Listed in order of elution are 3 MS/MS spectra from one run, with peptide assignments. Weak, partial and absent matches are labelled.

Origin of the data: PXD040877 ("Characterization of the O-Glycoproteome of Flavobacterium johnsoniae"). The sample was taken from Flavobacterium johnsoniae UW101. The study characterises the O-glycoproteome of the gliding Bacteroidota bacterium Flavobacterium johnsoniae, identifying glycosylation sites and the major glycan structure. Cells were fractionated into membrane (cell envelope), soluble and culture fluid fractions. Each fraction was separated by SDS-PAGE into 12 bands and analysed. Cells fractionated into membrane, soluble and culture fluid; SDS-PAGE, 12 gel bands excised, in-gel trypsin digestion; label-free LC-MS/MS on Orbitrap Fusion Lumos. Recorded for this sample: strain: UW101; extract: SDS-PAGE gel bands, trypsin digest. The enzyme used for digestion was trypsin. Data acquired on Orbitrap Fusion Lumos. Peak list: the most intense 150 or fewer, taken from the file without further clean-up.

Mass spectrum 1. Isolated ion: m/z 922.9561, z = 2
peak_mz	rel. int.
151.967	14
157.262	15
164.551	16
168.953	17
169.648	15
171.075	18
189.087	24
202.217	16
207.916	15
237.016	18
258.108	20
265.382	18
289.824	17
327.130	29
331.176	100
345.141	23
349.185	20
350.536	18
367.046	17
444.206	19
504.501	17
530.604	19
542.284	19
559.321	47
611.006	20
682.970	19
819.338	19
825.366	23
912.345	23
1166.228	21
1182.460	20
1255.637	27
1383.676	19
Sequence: unknown

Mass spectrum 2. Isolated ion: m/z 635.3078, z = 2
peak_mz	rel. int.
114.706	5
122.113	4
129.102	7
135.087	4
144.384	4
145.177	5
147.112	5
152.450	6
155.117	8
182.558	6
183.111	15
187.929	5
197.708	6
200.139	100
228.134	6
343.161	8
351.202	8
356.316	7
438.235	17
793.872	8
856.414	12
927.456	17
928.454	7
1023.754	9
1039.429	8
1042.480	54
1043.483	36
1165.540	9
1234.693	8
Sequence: no reliable match

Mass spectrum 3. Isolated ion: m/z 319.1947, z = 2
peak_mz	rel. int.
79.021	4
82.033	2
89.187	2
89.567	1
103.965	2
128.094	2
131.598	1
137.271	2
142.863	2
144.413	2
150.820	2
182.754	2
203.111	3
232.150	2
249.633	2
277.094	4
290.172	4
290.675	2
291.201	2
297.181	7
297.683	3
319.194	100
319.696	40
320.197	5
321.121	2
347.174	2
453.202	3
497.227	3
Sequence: none found